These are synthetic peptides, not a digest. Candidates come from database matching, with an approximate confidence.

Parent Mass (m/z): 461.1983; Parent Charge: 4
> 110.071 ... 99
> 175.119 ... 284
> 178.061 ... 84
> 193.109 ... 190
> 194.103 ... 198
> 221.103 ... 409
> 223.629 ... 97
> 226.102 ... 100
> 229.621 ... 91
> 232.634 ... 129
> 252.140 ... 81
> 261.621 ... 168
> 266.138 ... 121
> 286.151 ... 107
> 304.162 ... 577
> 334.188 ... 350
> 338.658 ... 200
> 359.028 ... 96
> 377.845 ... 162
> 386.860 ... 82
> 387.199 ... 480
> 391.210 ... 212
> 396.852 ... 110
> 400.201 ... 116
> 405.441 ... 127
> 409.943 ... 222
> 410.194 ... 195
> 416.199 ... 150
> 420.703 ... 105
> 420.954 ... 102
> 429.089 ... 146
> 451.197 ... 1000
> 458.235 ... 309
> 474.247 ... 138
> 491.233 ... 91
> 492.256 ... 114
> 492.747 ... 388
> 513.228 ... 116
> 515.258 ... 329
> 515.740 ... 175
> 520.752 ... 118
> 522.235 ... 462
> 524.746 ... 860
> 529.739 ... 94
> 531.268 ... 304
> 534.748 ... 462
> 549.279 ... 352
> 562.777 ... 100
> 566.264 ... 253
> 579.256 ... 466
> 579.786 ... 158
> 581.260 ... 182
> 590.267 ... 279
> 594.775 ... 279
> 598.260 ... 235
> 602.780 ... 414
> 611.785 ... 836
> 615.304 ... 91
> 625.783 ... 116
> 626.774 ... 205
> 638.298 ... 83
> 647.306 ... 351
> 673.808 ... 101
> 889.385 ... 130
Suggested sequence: T[Phospho]HLGTGM[Oxidation]ERSPGAM[Oxidation]ER
Chance of being right: 99%
Modifications: phosphorylation on T1, oxidation on M7 and oxidation on M14
Calculated monoisotopic mass: 1840.7597 Da
Precursor error: +2.4 ppm
Intensity explained: 69%
Bond coverage: 9 of 15
Measured neutral mass: 1840.764 Da
Residues whose order the peaks leave open: T1-T5, E8-S10
Matched peaks:
175.119	y1
304.162	y2
451.197	y3
226.102	y3++
522.235	y4
261.621	y4++
579.256	y5
338.658	y6++
524.746	y9++
598.260	y10++
626.774	y11++
286.151	y2-H2O
387.199	y3-CH4SO
194.103	y3-CH4SO++
458.235	y4-CH4SO
229.621	y4-CH4SO++
515.258	y5-CH4SO
492.747	y9-CH4SO++
515.740	y9-H2O++
566.264	y10-CH4SO++
594.775	y11-CH4SO++
221.103	b2-H3PO4
334.188	b3-H3PO4
391.210	b4-H3PO4
492.256	b5-H3PO4
549.279	b6-H3PO4
491.233	b9-H3PO4++
534.748	b10-H3PO4++
611.785	b12-H3PO4++
647.306	b13-H3PO4++
110.071	imm(H)